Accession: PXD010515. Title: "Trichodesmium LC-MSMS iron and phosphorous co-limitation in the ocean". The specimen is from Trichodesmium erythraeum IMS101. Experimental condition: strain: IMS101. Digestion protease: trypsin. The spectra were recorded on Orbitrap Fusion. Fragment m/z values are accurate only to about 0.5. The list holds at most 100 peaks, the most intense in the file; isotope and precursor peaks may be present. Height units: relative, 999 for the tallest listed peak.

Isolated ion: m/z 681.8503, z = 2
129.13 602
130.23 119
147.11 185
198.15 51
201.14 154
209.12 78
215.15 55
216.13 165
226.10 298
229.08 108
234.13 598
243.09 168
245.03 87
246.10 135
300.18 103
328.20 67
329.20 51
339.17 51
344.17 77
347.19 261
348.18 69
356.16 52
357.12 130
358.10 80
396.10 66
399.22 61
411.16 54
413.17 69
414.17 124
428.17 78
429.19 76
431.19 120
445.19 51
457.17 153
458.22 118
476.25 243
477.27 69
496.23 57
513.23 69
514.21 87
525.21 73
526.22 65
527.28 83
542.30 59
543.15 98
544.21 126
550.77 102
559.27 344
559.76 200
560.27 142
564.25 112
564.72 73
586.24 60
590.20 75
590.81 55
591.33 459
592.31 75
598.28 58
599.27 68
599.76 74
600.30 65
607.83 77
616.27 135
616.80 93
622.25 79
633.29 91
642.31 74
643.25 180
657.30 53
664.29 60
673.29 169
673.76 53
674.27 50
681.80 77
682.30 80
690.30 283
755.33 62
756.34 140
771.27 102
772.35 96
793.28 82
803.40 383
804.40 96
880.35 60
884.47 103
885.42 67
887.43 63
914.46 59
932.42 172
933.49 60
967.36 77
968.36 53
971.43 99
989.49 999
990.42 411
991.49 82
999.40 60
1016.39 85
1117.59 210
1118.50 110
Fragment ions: 147.11 is y1, 234.13 is y2, 347.19 is y3, 476.25 is y4, 591.33 is y5, 690.30 is y6, 803.40 is y7, 932.42 is y8, 989.49 is y9, 1117.59 is y10, 559.27 is y10(2+), 616.27 is y11(2+), 246.10 is b2, 431.19 is b4, 560.27 is b5, 887.43 is b8, 1016.39 is b9, 129.13 is y1-H2O, 216.13 is y2-H2O, 914.46 is y8-H2O, 229.08 is b2-NH3, 356.16 is b3-H2O, 357.12 is b3-NH3, 413.17 is b4-H2O, 414.17 is b4-NH3, 542.30 is b5-H2O, 543.15 is b5-NH3, 755.33 is b7-NH3, 999.40 is b9-NH3, 477.27 is y4 13C, 592.31 is y5 13C, 804.40 is y7 13C, 933.49 is y8 13C, 990.42 is y9 13C, 1118.50 is y10 13C
Peptide matches: {"MNKGELVDEISK": 0.99}
Molecular formula: C57H99N15O21S | Calculated monoisotopic mass: 1361.6861 Da | Intensity explained: 56% | From protein: Bacterial nucleoid protein Hbs (Tery_1610, Q115D5) | Order taken from the database: none